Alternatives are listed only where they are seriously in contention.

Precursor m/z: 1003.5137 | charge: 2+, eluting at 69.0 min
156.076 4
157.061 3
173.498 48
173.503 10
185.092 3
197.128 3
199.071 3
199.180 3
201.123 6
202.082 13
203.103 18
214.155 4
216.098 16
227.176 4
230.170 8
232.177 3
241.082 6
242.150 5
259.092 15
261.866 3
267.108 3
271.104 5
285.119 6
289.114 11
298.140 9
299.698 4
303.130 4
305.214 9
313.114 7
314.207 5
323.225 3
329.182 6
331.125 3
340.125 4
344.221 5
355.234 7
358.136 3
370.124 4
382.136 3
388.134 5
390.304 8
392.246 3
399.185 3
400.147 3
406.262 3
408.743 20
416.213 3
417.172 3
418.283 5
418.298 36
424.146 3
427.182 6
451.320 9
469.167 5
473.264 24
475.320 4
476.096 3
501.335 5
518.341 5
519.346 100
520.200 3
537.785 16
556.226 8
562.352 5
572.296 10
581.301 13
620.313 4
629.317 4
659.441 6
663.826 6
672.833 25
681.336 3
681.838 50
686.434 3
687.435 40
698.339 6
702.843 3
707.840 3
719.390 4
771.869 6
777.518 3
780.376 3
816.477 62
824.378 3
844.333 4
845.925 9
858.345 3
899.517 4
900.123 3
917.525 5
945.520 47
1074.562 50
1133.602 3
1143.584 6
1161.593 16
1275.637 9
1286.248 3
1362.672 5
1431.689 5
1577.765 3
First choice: [TMTpro]-LTPAEEESNSSQLLSP
Estimated probability: 0.99
PTMs: a TMTpro tag on the N-terminus | Chemical formula: C79[13C]7H141N19[15N]2O33 | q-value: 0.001 | Observed mass: 2005.013 Da | Residues the ladder does not order: P3-A4, S11-Q12, S15-P16
Ions assigned: b2+ = 519.346 | b5+ = 816.477 | b7+ = 1074.562 | b6+ = 945.520 | b4+ = 687.435 | b1+ = 418.298 | y2+ = 203.103 | b8+ = 1161.593 | int(SQ) = 216.098 | int(EE) = 259.092 | int(SN) = 202.082 | int(SNS) = 289.114 | int(PAE) = 298.140 | b9+ = 1275.637 | cleaved tag = 305.214 | a1+ = 390.304 | int(PAEEE) = 556.226 | int(ESN-H2O) = 313.114 | int(QLL) = 355.234 | int(SQL) = 329.182 | b8-H2O+ = 1143.584 | int(PAEE) = 427.182 | a4+ = 659.441 | int(EE-H2O) = 241.082 | int(LS) = 201.123 | int(SSQ-H2O) = 285.119 | b2-H2O+ = 501.335 | int(LLS) = 314.207 | int(SNS-H2O) = 271.104 | b10+ = 1362.672 | b11-H2O+ = 1431.689 | int(EEE) = 388.134 | int(QL) = 242.150 | a6+ = 917.525 | int(QL-CO) = 214.155 | int(EEE-H2O) = 370.124 | int(SSQ) = 303.130 | int(LL) = 227.176 | int(TPAE) = 399.185 | a8+ = 1133.602 | b12+ = 1577.765 | int(SSQL) = 416.213 | y2-H2O+ = 185.092 | int(LL-CO) = 199.180 | int(ESN) = 331.125 | int(NSSQ) = 417.172

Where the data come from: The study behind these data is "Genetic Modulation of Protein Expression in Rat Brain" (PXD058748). Derived from Rattus norvegicus. Conditions of this sample: material: whole brain. Enzyme used for proteolysis: trypsin. The peptide ions were fragmented by HCD; the mass spectrometer was Orbitrap Fusion.